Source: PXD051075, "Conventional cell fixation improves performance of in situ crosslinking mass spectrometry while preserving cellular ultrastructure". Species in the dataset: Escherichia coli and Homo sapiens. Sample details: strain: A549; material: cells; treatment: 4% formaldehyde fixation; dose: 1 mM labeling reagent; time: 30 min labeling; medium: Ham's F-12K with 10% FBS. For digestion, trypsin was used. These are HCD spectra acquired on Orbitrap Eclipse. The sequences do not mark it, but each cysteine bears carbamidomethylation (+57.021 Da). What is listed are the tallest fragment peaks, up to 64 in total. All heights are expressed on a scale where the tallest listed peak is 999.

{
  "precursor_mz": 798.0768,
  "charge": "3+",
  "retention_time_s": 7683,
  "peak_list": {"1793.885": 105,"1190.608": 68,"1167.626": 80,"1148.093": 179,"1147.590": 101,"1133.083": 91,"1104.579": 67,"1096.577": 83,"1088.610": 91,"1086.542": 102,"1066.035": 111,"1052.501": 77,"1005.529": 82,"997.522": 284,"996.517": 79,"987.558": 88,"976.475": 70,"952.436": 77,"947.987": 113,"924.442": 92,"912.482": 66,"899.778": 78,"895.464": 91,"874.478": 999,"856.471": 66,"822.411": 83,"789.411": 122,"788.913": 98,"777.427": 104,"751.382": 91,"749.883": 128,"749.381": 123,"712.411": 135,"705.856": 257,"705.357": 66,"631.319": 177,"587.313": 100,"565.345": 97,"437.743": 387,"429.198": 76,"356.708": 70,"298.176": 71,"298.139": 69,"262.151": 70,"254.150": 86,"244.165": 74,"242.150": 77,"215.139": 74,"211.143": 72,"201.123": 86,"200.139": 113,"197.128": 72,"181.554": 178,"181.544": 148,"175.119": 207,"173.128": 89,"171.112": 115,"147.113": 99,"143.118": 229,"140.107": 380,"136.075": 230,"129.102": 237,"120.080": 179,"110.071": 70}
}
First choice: AVDEK[Propionyl]GWEYGITIPPDHK[Propionyl]PK
Confidence: speculative
Neutral mass: 2391.209 Da
Annotated peaks: {"imm(H)": 110.07, "y1-H2O": 129.10, "imm(Y)": 136.08, "a2": 143.12, "y1": 147.11, "b2": 171.11, "y2": 244.17, "internal DEK[Propionyl]": 429.20, "y7(2+)": 437.74, "y4": 565.35, "internal PPDHK[Propionyl]": 631.32, "y6": 777.43, "y7-H2O": 856.47, "y7": 874.48, "y8": 987.56, "b18-H2O(2+)": 1066.04, "y9": 1088.61}